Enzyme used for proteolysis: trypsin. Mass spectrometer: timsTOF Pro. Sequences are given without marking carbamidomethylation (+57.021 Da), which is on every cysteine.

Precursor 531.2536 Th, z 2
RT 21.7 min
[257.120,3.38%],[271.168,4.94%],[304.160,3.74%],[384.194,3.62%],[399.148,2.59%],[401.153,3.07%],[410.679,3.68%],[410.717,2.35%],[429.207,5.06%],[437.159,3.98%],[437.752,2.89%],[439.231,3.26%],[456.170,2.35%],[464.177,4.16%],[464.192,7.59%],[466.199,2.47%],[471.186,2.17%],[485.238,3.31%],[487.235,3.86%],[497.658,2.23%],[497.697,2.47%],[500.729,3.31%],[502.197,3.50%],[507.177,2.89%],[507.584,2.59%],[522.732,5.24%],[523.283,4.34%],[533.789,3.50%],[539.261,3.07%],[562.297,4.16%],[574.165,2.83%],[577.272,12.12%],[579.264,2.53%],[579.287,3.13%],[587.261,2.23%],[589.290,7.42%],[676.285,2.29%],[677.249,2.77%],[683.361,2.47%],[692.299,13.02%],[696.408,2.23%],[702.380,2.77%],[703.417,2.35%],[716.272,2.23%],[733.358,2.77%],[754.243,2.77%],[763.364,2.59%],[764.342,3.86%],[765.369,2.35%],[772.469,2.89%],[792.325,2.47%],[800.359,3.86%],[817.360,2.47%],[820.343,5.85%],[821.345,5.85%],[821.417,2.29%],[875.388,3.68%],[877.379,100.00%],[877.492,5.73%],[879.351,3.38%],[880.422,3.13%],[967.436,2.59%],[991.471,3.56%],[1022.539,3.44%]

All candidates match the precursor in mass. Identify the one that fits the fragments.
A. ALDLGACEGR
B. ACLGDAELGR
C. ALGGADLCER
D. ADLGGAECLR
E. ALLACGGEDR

C. Number of matched b and y ions: 1 for A, 0 for B, 6 for C, 2 for D and 1 for E.

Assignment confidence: 99%
Explained peaks: y8 877.379, y5 692.299, y4 577.272, y3 464.192, y2 304.160, y7^2+ 410.679